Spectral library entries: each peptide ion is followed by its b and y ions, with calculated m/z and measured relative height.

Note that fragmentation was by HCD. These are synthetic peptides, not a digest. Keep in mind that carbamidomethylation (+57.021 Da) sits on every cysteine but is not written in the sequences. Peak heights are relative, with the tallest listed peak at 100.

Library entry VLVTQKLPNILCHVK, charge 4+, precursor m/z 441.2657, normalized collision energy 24
517.301 100 y13+++, 725.914 83 y12++, 213.160 51 b2, 484.278 42 y12+++, 554.996 32 y14+++, 543.271 29 y4,
490.771 28 y8++, 675.390 26 y11++, 656.355 24 y5, 611.360 15 y10++, 980.535 11 y8, 147.113 7 y1,
497.308 7 b9++, 547.313 6 y9++, 328.681 5 y5++, 769.439 5 y6, 775.448 4 y13++, 246.181 3 y2,
312.228 3 b3, 327.516 3 y8+++, 383.240 3 y3, 385.223 3 y6++, 450.596 3 y11+++, 506.294 3 b13+++,
883.482 3 y7, 1093.619 3 y9, 335.218 2 b6++, 541.334 2 b5, 553.850 2 b10++, 669.429 2 b6,
993.609 2 b9, 365.211 1 y9+++, 442.245 1 y7++, 539.317 1 b14+++

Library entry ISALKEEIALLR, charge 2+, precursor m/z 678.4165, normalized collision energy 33
843.493 100 y7, 971.588 71 y8, 621.874 58 y11++, 272.160 35 b3, 714.451 35 y6, 486.298 28 y8++,
578.358 23 y10++, 585.408 19 y5, 1084.672 18 y9, 542.840 17 y9++, 175.119 16 y1, 472.324 16 y4,
201.123 11 b2, 1155.710 10 y10, 385.245 8 b4, 401.287 7 y3, 642.382 7 b6, 1242.742 6 y11,
288.203 5 y2, 771.425 5 b7, 955.546 4 b9, 1068.630 3 b10, 478.277 2 b9++, 513.340 2 b5,
884.509 2 b8

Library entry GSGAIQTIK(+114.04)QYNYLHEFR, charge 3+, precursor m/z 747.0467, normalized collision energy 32
588.289 100 y4, 273.119 88 b4, 978.479 78 y7, 1141.542 68 y8, 864.436 67 y6, 1269.601 64 y9,
322.187 54 y2, 701.373 53 y5, 756.373 53 y10++, 451.230 51 y3, 863.439 39 y12++, 386.203 31 b5,
175.119 29 y1, 1511.739 29 y10, 927.468 19 y13++, 571.275 18 y8++, 812.915 16 y11++, 202.082 15 b3,
145.061 12 b2, 514.262 7 b6

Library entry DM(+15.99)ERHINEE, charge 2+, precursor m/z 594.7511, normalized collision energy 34
456.703 100 b7++, 521.225 71 b8++, 685.272 57 b5, 798.356 40 b6, 391.146 27 y3, 148.060 24 y1,
343.140 23 b5++, 399.682 19 b6++, 548.213 18 b4, 263.070 12 b2, 926.433 12 y7, 277.103 10 y2,
797.390 10 y6, 912.399 10 b7, 399.199 8 y6++, 463.720 6 y7++, 641.289 5 y5, 504.230 4 y4

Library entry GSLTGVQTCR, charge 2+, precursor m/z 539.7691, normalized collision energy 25
720.346 100 y6, 564.256 66 y4, 821.393 64 y7, 411.200 41 y7++, 359.193 38 b4, 467.742 29 y8++,
436.197 25 y3, 663.324 24 y5, 258.145 16 b3, 515.282 8 b6, 335.150 7 y2, 416.214 6 b5,
145.061 4 b2, 175.119 4 y1, 934.477 4 y8, 332.166 2 y5++, 511.258 2 y9++, 643.341 2 b7